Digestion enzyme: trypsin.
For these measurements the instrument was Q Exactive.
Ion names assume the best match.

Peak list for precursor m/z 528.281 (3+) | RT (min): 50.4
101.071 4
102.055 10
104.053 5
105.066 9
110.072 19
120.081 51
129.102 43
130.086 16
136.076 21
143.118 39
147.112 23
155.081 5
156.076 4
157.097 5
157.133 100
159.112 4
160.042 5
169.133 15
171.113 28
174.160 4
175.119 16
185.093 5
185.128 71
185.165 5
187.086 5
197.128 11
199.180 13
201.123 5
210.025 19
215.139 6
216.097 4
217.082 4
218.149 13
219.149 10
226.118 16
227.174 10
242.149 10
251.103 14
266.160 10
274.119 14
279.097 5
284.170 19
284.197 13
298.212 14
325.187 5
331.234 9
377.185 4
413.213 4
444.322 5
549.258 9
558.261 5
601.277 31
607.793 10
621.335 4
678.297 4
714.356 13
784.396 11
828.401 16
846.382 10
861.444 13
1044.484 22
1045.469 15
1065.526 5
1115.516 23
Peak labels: y1 +K = 147.112 | y2 +H = 284.170 | y3 +E = 413.213 | y5 +GM = 601.277 | y6 +L = 714.356 | y7 +N = 828.401 | y9 +SE = 1044.484 | y10 +A = 1115.516 | y10++ = 558.261 | y11++ +V = 607.793 | b2 +AL = 185.128 | b3 +L = 298.212 | y1-H2O = 129.102 | y1-NH3 = 130.086 | y2-H2O = 266.160 | y10-H2O++ = 549.258 | a2 = 157.133 | internal AV-CO = 143.118 | internal AV = 171.113 | internal LL-CO = 199.180 | internal SE = 217.082 | internal LL = 227.174 | internal AVA = 242.149 | internal LAV = 284.197 | imm E = 102.055 | imm M = 104.053 | imm H = 110.072
Peptide: ALLAVASENLGMEHK
Probability correct: 0.99
Next best: none
Modified residues: none | Molecular formula: C68H115N19O22S | Monoisotopic mass: 1581.8185 Da | Measured neutral mass: 1581.821 Da